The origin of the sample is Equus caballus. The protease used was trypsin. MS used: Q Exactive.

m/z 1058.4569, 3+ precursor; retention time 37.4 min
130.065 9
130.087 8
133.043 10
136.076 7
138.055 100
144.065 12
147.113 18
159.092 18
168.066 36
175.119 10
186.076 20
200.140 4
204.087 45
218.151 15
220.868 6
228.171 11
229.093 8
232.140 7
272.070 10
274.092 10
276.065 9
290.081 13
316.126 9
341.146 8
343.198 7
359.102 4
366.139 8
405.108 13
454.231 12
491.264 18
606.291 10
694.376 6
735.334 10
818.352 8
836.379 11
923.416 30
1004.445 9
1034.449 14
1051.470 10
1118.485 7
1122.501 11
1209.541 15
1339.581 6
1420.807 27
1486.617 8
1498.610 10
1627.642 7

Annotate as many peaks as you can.
130.09 y1-NH3, 133.04 imm. C(cam), 147.11 y1, 159.09 imm. W, 200.14 y2-H2O, 218.15 y2, 228.17 b2, 229.09 int. GGN, 316.13 int. NSGG, 405.11 int. C[Carbamidomethyl]DE, 491.26 y4, 606.29 y5, 735.33 y6, 818.35 b6, 836.38 y7, 923.42 y8, 1004.45 b8, 1034.45 y9-NH3, 1051.47 y9, 1118.49 b9, 1122.50 y10, 1209.54 y11, 1498.61 y13, 1627.64 y14

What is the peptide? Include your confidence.
  VKC[Carbamidomethyl]DEWSVNSGGNIEC[Carbamidomethyl]ESAQSTEDC[Carbamidomethyl]IAK	high